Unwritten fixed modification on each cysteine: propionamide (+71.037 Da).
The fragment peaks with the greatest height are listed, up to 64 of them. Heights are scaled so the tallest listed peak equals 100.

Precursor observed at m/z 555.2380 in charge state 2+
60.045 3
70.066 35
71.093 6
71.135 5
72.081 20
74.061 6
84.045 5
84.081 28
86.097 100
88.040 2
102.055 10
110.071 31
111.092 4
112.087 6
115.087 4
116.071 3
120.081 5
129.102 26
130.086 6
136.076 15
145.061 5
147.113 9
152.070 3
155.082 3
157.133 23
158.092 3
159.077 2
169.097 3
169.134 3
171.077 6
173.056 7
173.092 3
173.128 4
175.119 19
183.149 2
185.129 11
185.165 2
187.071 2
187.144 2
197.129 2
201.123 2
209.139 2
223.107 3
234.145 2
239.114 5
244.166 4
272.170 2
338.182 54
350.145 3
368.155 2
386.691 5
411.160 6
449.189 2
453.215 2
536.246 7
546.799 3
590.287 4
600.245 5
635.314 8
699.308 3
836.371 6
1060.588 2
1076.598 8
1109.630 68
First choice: (carb)-ETHVM(ox)DYR - moderate
Observed mass: 1108.461 Da
Labelled peaks: y1 +R at 175.119, y2 +Y at 338.182, y4 +M(ox)D at 600.245, y5 +V at 699.308, y6 +H at 836.371, b1 +(carb)-E at 173.056, b3 +TH at 411.160, y1-NH3 at 158.092, y4-CH4SO at 536.246, y5-CH4SO at 635.314, a1 at 145.061, imm(V) at 72.081, imm(T) at 74.061, imm(E-H2O) at 84.045, imm(D) at 88.040, imm(E) at 102.055, imm(H) at 110.071, imm(R-NH3) at 112.087, imm(Y) at 136.076

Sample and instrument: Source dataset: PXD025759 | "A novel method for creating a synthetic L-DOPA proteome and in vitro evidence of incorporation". The sample was prepared from Homo sapiens. The sample: strain: SH-SY5Y; material: cell lysate tryptic digest (pooled, untreated cells); treatment: tyrosinase conversion; dose: tyrosinase:peptide 1:1. Protease used: trypsin. Acquisition was done on Q Exactive.